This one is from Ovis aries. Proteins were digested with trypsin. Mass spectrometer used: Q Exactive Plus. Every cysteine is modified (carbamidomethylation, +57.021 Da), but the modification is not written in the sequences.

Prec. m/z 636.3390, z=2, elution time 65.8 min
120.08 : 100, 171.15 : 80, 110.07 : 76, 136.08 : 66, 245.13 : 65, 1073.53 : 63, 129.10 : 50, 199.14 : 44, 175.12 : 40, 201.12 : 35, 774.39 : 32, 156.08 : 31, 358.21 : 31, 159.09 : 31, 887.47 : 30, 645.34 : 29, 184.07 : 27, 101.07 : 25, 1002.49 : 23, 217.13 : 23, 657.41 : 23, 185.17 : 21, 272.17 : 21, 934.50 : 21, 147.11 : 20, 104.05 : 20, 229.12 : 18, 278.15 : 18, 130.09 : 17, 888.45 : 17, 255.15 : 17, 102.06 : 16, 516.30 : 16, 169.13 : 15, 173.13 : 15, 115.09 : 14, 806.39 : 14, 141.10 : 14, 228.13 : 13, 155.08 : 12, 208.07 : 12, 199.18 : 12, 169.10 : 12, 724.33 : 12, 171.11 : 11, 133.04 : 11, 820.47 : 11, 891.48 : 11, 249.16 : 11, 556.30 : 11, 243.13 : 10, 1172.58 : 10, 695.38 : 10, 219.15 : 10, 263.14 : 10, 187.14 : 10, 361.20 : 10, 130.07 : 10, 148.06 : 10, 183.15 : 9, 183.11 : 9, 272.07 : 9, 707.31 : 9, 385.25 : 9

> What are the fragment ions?
102.06 (E immonium) | 104.05 (M immonium) | 171.15 (a2) | 175.12 (y1) | 199.14 (b2) | 255.15 (y2-NH3) | 272.17 (y2) | 385.25 (y3) | 516.30 (y4) | 645.34 (y5) | 774.39 (y6) | 887.47 (y7) | 1002.49 (y8) | 1073.53 (y9) | 1172.58 (y10)

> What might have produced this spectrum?
  VVADLEEMLPR - almost certain

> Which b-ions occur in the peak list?
b2.